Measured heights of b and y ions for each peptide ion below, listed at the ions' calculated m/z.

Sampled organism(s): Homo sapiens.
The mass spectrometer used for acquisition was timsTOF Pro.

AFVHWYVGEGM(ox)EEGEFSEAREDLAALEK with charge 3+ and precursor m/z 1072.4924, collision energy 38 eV
832.910; 100 [y15²⁺] / 1128.502; 94 [y20²⁺] / 1063.981; 94 [y19²⁺] / 1288.079; 85 [y23²⁺] / 455.240; 81 [b4]
460.277; 78 [y4] / 1044.568; 68 [y9] / 869.364; 57 [b15²⁺] / 641.319; 53 [b5] / 903.451; 40 [b7]
1157.013; 38 [y21²⁺] / 1089.515; 8 [b9]

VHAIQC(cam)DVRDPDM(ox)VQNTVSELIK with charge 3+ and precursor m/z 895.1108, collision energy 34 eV
930.480; 100 [y16²⁺] / 237.135; 43 [b2] / 589.356; 42 [y5] / 1188.580; 40 [y20²⁺] / 549.314; 32 [b5]
824.372; 26 [b7]

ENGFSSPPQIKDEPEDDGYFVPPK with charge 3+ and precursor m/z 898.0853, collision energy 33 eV
818.380; 100 [y14²⁺] / 632.298; 84 [y11²⁺] / 1079.521; 78 [y19²⁺] / 987.478; 74 [y17²⁺] / 341.218; 61 [y3]
1037.494; 53 [y9] / 1123.037; 53 [y20²⁺] / 922.467; 49 [y8] / 816.352; 47 [b8] / 1225.082; 45 [y22²⁺]
938.952; 31 [y16²⁺] / 1036.005; 15 [y18²⁺]

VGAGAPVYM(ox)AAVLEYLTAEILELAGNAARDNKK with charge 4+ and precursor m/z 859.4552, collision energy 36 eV
856.968; 100 [y16²⁺] / 660.379; 85 [y5] / 643.844; 75 [y12²⁺] / 933.450; 75 [b10] / 389.251; 75 [y3]
756.928; 73 [y14²⁺] / 907.492; 72 [y17²⁺] / 522.781; 71 [y10²⁺] / 453.246; 68 [b6] / 356.193; 61 [b5]
821.450; 61 [y15²⁺] / 1216.639; 61 [b13] / 552.314; 52 [b7] / 1166.629; 52 [y21²⁺] / 973.517; 51 [y9]
1045.566; 51 [y19²⁺] / 700.386; 44 [y13²⁺] / 862.413; 42 [b9] / 964.034; 40 [y18²⁺] / 1157.639; 39 [y11]
1044.554; 38 [y10] / 802.453; 37 [y7] / 715.377; 35 [b8] / 1103.555; 34 [b12] / 1004.487; 33 [b11]
1110.087; 30 [y20²⁺] / 1508.745; 17 [b15]

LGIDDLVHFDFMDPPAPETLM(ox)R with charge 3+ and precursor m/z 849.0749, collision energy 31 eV
514.251; 100 [b5] / 514.266; 73 [y9²⁺] / 435.238; 64 [y3] / 808.377; 42 [b14²⁺] / 571.779; 41 [y10²⁺]
536.286; 36 [y4] / 759.850; 36 [b13²⁺] / 892.422; 35 [b16²⁺] / 762.381; 34 [y6] / 1125.557; 31 [b10]
930.471; 30 [y8] / 636.817; 29 [b11²⁺] / 856.903; 29 [b15²⁺] / 1027.524; 26 [y9] / 1518.693; 24 [b13]
665.329; 21 [y5] / 637.299; 20 [y11²⁺] / 1273.592; 20 [y11] / 833.419; 16 [y7] / 1272.626; 3 [b11]

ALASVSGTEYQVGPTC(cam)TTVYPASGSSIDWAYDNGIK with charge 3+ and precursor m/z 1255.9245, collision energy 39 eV
840.897; 100 [y16²⁺] / 1330.121; 80 [y25²⁺] / 1252.076; 78 [y23²⁺] / 1280.587; 69 [y24²⁺] / 431.261; 65 [y4]
442.266; 61 [b5] / 687.367; 60 [b8] / 979.473; 55 [b10] / 1281.611; 55 [y11] / 966.468; 54 [y8]
816.410; 52 [b9] / 1206.600; 35 [b12] / 546.288; 33 [y5] / 1073.010; 33 [y20²⁺] / 709.352; 31 [y6]
922.429; 31 [y17²⁺] / 780.389; 31 [y7] / 1194.579; 28 [y10] / 1263.622; 28 [b13] / 1107.532; 16 [b11]
1081.495; 8 [y9]

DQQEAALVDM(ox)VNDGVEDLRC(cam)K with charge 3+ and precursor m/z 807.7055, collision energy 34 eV
1025.483; 100 [y18²⁺] / 244.093; 92 [b2] / 288.668; 69 [y4²⁺] / 756.352; 68 [b7] / 372.151; 66 [b3]
925.443; 61 [y16²⁺] / 833.382; 57 [y14²⁺] / 960.961; 51 [y17²⁺] / 783.848; 41 [y13²⁺] / 501.194; 41 [b4]
889.924; 38 [y15²⁺] / 643.268; 37 [b6] / 1091.515; 37 [y9] / 919.467; 31 [y7] / 463.245; 29 [y3]
572.231; 29 [b5] / 855.421; 25 [b8] / 1057.987; 25 [b19²⁺] / 652.817; 25 [y11²⁺] / 1089.512; 23 [y19²⁺]
691.356; 22 [y5] / 1205.558; 14 [y10] / 576.329; 13 [y4] / 976.488; 10 [y8] / 307.143; 4 [y2]

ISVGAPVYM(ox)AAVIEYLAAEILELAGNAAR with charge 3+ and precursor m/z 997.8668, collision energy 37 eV
488.258; 100 [y5] / 914.505; 95 [y9] / 801.421; 78 [y8] / 672.379; 73 [y7] / 559.295; 71 [y6]
1156.632; 68 [y11] / 1027.589; 67 [y10] / 428.250; 66 [b5] / 431.236; 49 [y4]

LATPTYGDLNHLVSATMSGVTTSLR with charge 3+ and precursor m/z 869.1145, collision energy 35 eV
577.330; 100 [y5] / 647.340; 93 [b6] / 1160.584; 90 [y22²⁺] / 951.491; 71 [y18²⁺] / 820.452; 70 [y8]
286.176; 64 [b3] / 476.283; 63 [y4] / 592.291; 62 [b11²⁺] / 1116.054; 59 [b22²⁺] / 410.730; 56 [y8²⁺]
980.002; 50 [y19²⁺] / 375.235; 48 [y3] / 741.883; 47 [b14²⁺] / 698.367; 46 [b13²⁺] / 733.420; 42 [y7]
1210.610; 42 [y12] / 648.833; 40 [b12²⁺] / 893.978; 39 [y17²⁺] / 1112.057; 38 [y21²⁺] / 605.808; 38 [y12²⁺]
1211.108; 38 [y23²⁺] / 476.250; 37 [y9²⁺] / 827.925; 37 [b16²⁺] / 288.203; 36 [y2] / 383.229; 35 [b4]
484.277; 34 [b5] / 951.493; 32 [y9] / 1246.626; 32 [y24²⁺] / 526.774; 28 [y10²⁺] / 1061.533; 28 [y20²⁺]
819.388; 27 [b8] / 562.292; 27 [y11²⁺] / 837.436; 27 [y16²⁺] / 1015.007; 26 [b20²⁺] / 893.446; 26 [b17²⁺]
965.472; 26 [b19²⁺] / 1123.578; 24 [y11] / 1065.530; 23 [b21²⁺] / 1422.762; 23 [y14] / 777.402; 20 [b15²⁺]
936.962; 20 [b18²⁺] / 704.361; 19 [b7] / 1482.759; 18 [b14] / 1052.541; 15 [y10] / 1309.678; 15 [y13]
1183.574; 13 [b11] / 676.399; 9 [y6]

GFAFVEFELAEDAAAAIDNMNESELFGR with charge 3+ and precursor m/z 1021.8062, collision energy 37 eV
522.271; 100 [b5] / 379.209; 81 [y3] / 798.382; 74 [b7] / 1133.518; 64 [y21²⁺] / 712.827; 62 [y12²⁺]
1196.536; 61 [y10] / 492.293; 55 [y4] / 708.367; 53 [y6] / 976.936; 53 [y18²⁺] / 621.336; 52 [y5]
819.383; 49 [y15²⁺] / 419.209; 47 [y7²⁺] / 598.772; 47 [y10²⁺] / 927.425; 46 [b8] / 1068.997; 45 [y20²⁺]
783.865; 44 [y14²⁺] / 951.453; 42 [y8] / 1240.589; 40 [b11] / 656.285; 32 [y11²⁺] / 1040.509; 28 [b9]
1082.494; 26 [y9] / 748.346; 21 [y13²⁺] / 1311.563; 20 [y11] / 1111.546; 15 [b10] / 1495.685; 14 [y13]
837.410; 10 [y7] / 423.203; 7 [b4] / 651.314; 5 [b6]